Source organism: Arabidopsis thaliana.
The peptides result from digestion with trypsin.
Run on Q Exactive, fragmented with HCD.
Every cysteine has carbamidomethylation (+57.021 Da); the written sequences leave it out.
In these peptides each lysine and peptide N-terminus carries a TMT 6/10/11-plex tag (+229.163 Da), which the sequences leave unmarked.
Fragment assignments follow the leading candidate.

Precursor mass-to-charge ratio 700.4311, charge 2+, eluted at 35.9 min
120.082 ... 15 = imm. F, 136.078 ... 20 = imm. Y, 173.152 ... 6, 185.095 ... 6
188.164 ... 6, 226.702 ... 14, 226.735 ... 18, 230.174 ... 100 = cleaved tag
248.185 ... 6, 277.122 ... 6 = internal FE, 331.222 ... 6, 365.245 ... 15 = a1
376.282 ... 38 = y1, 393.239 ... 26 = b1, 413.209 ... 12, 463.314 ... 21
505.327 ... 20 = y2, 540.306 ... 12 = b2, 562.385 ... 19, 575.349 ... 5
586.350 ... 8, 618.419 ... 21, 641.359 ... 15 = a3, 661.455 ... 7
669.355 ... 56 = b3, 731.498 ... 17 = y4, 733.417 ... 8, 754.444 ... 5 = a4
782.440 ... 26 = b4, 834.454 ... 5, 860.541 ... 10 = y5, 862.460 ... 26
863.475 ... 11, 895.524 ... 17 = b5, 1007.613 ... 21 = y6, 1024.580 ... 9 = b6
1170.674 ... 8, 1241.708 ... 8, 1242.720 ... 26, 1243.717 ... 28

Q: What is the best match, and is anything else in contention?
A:
  YFEILEK, 99%

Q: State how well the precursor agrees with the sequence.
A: With a calculated m/z of 700.4155, the error comes to +22.3 ppm.

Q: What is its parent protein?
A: Probable pre-mRNA-splicing factor ATP-dependent RNA helicase DEAH3 (At2g47250, O22899), residues 55 to 61; the same sequence is also encoded elsewhere (other genes: 2).

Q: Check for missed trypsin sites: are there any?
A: Zero missed sites.